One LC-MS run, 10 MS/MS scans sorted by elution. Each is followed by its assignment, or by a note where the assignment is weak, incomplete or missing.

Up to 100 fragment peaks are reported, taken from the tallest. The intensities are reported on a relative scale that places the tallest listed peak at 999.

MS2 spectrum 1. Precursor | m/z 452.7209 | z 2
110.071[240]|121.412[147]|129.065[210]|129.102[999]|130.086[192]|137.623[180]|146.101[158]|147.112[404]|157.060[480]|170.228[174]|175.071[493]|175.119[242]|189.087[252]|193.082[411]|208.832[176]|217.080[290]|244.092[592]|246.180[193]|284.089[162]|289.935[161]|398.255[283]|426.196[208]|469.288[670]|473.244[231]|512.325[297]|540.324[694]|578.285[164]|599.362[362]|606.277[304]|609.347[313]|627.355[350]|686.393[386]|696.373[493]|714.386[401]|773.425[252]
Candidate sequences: no confident match
Neutral mass: 903.427 Da

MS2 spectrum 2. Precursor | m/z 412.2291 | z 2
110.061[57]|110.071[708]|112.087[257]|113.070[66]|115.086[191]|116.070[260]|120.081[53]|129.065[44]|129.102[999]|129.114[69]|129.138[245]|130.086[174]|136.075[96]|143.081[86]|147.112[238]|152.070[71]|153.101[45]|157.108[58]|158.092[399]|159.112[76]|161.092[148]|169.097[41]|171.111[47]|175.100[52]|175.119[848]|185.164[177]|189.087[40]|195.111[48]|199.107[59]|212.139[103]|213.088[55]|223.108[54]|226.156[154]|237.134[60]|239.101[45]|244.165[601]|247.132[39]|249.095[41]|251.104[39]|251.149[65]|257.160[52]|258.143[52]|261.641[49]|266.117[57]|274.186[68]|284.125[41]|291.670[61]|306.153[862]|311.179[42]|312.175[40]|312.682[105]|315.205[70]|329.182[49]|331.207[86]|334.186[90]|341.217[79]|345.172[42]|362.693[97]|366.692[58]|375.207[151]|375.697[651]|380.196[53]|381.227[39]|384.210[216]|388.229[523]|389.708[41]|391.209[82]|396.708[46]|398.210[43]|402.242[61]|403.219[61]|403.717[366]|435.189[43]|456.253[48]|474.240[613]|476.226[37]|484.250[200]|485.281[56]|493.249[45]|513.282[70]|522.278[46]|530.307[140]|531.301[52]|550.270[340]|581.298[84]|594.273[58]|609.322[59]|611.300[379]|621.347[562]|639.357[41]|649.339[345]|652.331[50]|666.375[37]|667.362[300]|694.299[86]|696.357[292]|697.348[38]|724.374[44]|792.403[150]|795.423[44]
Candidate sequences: no confident match
Neutral mass: 822.444 Da

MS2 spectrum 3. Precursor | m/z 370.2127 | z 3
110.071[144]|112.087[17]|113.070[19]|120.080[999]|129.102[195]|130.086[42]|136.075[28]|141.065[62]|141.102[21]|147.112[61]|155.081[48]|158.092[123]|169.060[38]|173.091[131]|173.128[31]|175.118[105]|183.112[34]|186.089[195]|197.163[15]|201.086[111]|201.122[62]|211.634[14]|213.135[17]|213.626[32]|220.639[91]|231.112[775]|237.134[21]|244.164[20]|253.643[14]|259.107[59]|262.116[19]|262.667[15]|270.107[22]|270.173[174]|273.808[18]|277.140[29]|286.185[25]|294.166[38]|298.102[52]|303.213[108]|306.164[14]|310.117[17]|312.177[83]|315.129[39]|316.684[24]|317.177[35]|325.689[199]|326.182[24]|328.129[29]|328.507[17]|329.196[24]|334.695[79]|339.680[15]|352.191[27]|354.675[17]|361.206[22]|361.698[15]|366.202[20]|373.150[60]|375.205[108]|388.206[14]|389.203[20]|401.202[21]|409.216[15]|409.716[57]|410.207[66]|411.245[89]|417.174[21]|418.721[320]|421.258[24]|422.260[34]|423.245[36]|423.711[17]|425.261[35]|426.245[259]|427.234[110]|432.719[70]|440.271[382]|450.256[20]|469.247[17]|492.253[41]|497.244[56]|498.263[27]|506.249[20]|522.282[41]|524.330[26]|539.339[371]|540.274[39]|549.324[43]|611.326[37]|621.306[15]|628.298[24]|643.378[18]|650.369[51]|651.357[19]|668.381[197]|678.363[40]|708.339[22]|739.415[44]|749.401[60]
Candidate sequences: unknown
Neutral mass: 1107.616 Da

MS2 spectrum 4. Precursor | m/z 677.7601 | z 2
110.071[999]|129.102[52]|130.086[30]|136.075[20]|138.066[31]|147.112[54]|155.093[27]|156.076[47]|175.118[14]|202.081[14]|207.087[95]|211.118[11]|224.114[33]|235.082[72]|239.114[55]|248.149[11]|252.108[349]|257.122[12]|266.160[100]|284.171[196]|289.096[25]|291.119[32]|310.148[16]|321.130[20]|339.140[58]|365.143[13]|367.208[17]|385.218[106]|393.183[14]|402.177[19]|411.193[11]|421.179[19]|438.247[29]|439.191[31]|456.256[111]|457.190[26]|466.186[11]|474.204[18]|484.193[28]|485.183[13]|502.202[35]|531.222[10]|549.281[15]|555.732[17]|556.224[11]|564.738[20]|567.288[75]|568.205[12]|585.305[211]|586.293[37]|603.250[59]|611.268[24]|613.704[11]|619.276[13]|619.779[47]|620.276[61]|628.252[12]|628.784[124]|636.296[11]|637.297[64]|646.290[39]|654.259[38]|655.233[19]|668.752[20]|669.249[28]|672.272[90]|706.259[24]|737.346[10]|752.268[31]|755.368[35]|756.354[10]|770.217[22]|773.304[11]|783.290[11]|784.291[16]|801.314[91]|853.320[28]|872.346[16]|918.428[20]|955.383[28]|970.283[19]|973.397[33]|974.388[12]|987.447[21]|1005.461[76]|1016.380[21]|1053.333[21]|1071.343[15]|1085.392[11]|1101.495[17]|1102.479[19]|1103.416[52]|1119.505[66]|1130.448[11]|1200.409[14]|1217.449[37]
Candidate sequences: unidentified
Neutral mass: 1353.506 Da

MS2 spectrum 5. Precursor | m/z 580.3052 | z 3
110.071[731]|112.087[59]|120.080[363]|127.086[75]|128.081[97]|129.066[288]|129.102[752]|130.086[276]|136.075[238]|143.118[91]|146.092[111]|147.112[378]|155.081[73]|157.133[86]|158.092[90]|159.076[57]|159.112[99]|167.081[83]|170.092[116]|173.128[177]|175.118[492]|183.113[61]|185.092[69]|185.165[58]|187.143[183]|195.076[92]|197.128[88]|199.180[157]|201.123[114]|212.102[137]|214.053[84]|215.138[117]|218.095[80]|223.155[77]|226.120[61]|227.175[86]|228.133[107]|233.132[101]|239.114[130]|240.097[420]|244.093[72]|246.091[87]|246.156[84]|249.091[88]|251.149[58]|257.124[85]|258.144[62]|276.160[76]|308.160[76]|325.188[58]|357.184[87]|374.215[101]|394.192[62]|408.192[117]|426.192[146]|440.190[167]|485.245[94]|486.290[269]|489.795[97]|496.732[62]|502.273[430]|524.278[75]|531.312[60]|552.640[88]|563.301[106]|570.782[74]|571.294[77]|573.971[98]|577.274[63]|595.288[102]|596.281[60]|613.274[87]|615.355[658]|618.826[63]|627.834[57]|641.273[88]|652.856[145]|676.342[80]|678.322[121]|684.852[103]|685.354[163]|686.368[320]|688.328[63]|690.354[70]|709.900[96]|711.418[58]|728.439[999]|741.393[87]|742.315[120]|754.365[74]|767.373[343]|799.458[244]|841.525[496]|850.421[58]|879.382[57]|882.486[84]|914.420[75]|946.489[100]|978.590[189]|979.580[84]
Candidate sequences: unidentified
Neutral mass: 1737.894 Da

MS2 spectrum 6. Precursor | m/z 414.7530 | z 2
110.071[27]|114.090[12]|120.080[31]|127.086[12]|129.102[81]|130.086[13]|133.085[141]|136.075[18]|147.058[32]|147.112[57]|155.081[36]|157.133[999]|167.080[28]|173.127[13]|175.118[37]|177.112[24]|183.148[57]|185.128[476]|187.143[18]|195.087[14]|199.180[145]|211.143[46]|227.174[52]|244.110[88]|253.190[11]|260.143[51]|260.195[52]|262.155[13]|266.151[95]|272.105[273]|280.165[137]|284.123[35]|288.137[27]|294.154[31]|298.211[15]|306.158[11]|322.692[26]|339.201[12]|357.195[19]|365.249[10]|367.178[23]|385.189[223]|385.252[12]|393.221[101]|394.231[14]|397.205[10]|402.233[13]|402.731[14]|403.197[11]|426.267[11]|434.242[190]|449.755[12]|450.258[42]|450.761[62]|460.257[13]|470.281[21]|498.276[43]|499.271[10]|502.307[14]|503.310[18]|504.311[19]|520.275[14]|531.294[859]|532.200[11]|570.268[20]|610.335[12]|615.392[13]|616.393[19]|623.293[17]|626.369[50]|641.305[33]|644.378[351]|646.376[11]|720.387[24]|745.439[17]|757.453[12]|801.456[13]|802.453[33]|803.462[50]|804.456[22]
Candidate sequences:
#1 AILPC[+71.0371]IK, probability 45%
#2 AIIPC[+71.0371]IK, probability 45%
The I/L forms fit the peaks equally well.
Neutral mass: 827.491 Da
Ion assignments under the best match:
mz,ion
157.133,a2
531.294,y4
185.128,b2
644.378,y5
272.105,int PC[+71.0371]
385.189,int LPC[+71.0371]
434.242,y3
199.180,int IL-CO
266.151,y4²⁺
244.110,int PC[+71.0371]-CO
129.102,y1-H2O
183.148,int LP-CO
147.112,y1
260.195,y2
227.174,int IL
260.143,int C[+71.0371]I-CO
211.143,int LP
498.276,int ILPC[+71.0371]
288.137,int C[+71.0371]I
322.692,y5²⁺
298.211,b3
130.086,y1-NH3
Likely co-fragmented peptide: HGVVPLATYMR [z=3] - y1 175.118, b2 195.087, b3 294.154, y2 306.158, b4 393.221, y4 570.268, y5 641.305

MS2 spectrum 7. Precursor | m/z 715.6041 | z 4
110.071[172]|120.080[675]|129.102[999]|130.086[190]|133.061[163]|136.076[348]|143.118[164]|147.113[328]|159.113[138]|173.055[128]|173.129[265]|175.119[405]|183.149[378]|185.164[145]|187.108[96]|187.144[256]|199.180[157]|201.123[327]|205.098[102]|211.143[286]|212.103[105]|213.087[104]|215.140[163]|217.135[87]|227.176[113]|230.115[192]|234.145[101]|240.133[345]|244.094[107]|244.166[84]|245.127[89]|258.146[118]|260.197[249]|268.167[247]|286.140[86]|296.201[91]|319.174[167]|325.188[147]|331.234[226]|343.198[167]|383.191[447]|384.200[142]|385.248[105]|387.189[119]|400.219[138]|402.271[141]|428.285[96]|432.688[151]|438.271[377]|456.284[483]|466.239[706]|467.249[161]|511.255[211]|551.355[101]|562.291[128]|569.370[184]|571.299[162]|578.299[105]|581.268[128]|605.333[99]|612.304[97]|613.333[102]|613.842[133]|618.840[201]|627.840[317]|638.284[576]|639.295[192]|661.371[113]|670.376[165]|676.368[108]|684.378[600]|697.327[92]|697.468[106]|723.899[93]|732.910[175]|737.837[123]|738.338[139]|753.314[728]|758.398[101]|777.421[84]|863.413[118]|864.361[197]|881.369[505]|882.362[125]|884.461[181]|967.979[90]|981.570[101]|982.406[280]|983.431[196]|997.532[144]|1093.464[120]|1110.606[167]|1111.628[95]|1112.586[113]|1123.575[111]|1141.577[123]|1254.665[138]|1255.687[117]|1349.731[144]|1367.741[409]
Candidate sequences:
#1 EKEVVVRADDLLPLGDQTQDGDFGSR, probability 99%
Matched intensity: 45%
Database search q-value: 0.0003
Protein's organism: Homo sapiens
Neutral mass: 2858.387 Da
Ion assignments:
mz,ion
753.314,y7
466.239,y4
120.080,Imm-F
684.378,b12²⁺
638.284,y6
881.369,y8
456.284,int KEVV
383.191,int PLGD
1367.741,b12
175.119,y1
240.133,b2-H2O
627.840,b11²⁺
982.406,y9
268.167,int PLG
618.840,b11-H2O²⁺
864.361,y8-NH3
732.910,b13²⁺
319.174,y3
571.299,b10²⁺
1349.731,b12-H2O
738.338,y14-NH3²⁺
1254.665,b11
581.268,y5
562.291,b10-H2O²⁺
737.837,y14-H2O²⁺
1141.577,b10
1093.464,y10-NH3
387.189,b3
258.146,b2
1123.575,b10-H2O
723.899,b13-H2O²⁺
245.127,y2-NH3
286.140,int LGD

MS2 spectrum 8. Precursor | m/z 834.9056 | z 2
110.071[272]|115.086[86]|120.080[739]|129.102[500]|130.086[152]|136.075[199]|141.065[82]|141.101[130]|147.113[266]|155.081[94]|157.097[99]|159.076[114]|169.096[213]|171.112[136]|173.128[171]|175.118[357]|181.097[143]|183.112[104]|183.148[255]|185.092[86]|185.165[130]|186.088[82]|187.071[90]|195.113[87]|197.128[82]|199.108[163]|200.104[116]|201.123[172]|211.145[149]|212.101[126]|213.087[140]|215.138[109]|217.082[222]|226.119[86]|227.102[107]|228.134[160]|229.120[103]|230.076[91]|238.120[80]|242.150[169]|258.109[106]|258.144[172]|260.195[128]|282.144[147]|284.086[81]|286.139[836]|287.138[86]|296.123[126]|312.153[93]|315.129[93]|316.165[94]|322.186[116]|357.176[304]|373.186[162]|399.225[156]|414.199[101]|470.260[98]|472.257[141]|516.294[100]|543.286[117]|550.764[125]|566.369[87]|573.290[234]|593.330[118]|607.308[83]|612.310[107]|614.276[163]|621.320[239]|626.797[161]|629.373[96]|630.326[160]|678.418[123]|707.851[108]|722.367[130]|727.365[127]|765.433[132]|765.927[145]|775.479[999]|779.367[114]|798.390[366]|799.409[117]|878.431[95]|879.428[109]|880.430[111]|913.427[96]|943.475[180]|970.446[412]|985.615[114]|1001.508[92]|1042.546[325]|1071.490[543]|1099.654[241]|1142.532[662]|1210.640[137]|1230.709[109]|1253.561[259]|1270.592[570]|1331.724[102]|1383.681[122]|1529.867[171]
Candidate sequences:
#1 AVDLIPWMEYEFR, probability 40%
#2 none of these, probability 60%
Neutral mass: 1667.797 Da
Ion assignments:
mz,ion
286.139,b3
120.080,Imm-F
1270.592,y9
175.118,y1
1253.561,y9-NH3
136.075,Imm-Y
258.144,a3
626.797,y9-H2O²⁺
399.225,b4
171.112,b2
1383.681,y10
322.186,y2

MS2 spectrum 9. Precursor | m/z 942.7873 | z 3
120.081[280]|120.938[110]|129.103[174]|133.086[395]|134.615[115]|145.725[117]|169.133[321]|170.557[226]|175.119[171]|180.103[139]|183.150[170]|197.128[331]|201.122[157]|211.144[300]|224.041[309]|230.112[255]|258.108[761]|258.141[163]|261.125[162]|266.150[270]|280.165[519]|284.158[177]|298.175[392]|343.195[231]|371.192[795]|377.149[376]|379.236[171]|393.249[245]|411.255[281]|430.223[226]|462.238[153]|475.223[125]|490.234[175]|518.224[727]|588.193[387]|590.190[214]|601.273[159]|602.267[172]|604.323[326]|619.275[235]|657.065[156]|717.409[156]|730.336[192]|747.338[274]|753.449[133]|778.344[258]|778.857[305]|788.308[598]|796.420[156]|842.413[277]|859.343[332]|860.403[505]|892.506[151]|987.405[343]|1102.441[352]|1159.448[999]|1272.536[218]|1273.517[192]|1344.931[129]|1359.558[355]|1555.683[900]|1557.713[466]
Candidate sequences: not identified
Neutral mass: 2825.340 Da

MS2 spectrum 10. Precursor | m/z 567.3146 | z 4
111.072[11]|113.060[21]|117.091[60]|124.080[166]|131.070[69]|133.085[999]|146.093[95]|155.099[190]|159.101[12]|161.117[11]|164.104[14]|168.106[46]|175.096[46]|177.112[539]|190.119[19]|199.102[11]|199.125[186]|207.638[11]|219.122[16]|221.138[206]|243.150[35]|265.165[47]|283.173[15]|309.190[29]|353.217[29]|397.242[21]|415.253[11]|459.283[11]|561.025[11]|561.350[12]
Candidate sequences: no peptide assigned
Neutral mass: 2265.229 Da

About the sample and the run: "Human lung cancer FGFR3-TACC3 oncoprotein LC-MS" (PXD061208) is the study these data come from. The sample was prepared from Homo sapiens. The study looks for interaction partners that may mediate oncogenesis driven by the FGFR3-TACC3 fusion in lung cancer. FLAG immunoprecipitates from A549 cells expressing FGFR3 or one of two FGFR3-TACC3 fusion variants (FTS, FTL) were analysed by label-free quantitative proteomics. Conditions of this sample: strain: A549; material: cell lysate immunoprecipitate; genotype: FGFR3 overexpression; extract: anti-FLAG immunoprecipitation. Proteolytic enzyme: trypsin. Run on Orbitrap Exploris 480, fragmented with HCD.